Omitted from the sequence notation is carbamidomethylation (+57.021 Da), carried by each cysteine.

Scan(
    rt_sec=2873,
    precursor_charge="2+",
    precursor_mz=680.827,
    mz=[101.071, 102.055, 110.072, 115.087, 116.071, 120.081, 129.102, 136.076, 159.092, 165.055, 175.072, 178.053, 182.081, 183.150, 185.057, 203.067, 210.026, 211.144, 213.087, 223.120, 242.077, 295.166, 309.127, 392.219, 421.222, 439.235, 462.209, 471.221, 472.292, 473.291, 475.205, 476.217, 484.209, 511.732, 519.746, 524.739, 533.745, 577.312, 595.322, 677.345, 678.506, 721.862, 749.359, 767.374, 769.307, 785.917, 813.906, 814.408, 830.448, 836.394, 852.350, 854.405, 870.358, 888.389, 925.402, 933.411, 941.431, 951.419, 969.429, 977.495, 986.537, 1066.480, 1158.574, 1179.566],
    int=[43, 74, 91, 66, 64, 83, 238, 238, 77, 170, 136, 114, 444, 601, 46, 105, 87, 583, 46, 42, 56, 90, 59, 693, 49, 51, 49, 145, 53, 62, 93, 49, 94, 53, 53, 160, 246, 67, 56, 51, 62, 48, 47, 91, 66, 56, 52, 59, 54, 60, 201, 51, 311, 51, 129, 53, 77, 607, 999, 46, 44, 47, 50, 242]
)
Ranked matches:
* DSGDGVTHTVPIY: 0.99
Modifications: none
Chemical formula: C59H89N15O22
Cleavages seen: 8 of 12
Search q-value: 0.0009
Measured neutral mass: 1359.639 Da
Ions assigned:
- 110.07: imm(H)
- 136.08: imm(Y)
- 175.07: a(2)
- 182.08: y(1)
- 183.15: internal-PI-CO
- 185.06: b(2)-H2O
- 203.07: b(2)
- 211.14: internal-PI
- 242.08: b(3)-H2O
- 295.17: y(2)
- 392.22: y(3)
- 476.22: b(10)-H2O(2+)
- 524.74: b(11)-H2O(2+)
- 533.75: b(11)(2+)
- 769.31: b(8)
- 830.45: y(7)
- 852.35: b(9)-H2O
- 870.36: b(9)
- 941.43: a(10)
- 951.42: b(10)-H2O
- 969.43: b(10)
- 986.54: y(9)
- 1066.48: b(11)
- 1158.57: y(11)
- 1179.57: b(12)

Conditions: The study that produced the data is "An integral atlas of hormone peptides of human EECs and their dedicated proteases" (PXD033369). organism=Homo sapiens. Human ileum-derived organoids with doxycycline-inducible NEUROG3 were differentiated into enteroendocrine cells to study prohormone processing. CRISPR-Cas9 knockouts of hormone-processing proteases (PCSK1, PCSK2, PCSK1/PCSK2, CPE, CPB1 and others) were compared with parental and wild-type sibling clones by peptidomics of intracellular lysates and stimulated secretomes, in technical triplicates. Recorded for this sample: genotype: wild type. Measurement was carried out with no protease digestion. Spectrometer: Orbitrap Exploris 480.